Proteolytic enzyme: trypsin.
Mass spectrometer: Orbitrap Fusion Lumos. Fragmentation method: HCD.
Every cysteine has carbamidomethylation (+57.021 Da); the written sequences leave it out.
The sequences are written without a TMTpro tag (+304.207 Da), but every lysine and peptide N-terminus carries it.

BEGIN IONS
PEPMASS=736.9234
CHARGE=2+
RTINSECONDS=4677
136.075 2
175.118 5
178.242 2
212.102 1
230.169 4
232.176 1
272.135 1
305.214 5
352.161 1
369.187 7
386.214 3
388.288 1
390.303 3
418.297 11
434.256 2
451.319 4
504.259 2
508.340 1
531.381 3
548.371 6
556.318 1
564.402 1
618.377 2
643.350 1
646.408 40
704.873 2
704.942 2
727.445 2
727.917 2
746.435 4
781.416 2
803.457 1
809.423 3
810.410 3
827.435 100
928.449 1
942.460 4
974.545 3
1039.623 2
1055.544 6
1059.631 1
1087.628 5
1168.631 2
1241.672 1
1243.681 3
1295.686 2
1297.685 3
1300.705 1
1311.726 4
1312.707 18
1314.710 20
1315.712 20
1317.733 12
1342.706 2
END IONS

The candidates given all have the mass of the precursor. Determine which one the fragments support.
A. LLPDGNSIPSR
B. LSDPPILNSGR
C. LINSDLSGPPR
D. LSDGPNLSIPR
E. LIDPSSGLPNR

E, that is, LIDPSSGLPNR.

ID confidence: 0.99
Fragment annotation: 175.118 -> y1, 212.102 -> int(PN), 272.135 -> y2-NH3, 305.214 -> tag ion, 369.187 -> y3-NH3, 386.214 -> y3, 390.303 -> a1, 418.297 -> b1, 531.381 -> b2, 556.318 -> y5, 643.350 -> y6, 646.408 -> b3, 727.917 -> prec-H2O(2+), 809.423 -> y8-H2O, 810.410 -> y8-NH3, 827.435 -> y8, 942.460 -> y9, 974.545 -> b7, 1055.544 -> y10, 1059.631 -> a8, 1087.628 -> b8